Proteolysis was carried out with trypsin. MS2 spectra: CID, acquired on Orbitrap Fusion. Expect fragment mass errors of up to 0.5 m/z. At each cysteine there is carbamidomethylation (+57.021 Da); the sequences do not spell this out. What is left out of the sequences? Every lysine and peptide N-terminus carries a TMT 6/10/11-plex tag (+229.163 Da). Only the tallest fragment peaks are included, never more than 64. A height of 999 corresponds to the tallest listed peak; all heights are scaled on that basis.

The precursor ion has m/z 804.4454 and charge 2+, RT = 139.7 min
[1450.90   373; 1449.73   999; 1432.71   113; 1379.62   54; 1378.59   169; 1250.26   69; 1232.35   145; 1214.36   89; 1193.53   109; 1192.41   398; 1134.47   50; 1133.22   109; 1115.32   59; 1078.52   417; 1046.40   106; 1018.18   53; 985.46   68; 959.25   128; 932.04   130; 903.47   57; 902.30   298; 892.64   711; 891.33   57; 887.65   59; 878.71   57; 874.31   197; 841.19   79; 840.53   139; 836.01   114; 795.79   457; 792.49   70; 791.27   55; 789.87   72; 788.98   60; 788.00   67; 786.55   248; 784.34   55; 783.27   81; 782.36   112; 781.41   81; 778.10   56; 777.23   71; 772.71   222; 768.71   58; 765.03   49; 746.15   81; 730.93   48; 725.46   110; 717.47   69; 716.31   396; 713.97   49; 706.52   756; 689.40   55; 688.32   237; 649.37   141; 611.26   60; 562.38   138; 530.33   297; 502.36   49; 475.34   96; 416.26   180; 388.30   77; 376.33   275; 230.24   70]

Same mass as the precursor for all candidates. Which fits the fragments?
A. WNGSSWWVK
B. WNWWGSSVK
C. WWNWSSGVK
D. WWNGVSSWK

B.

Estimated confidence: strong
Marked peaks:
y5	706.52
y6	892.64
precursor-H2O++	795.79
y7	1078.52
y8	1192.41
b3	716.31
b4	902.30
b2	530.33
y1	376.33
a3	688.32
b1	416.26
b8	1232.35
y4	649.37
y3	562.38
b5	959.25
y8 iso1	1193.53
b6	1046.40
y2	475.34
b8-H2O	1214.36
a1	388.30
b3 iso1	717.47
b7-H2O	1115.32
b4 iso1	903.47
a2	502.36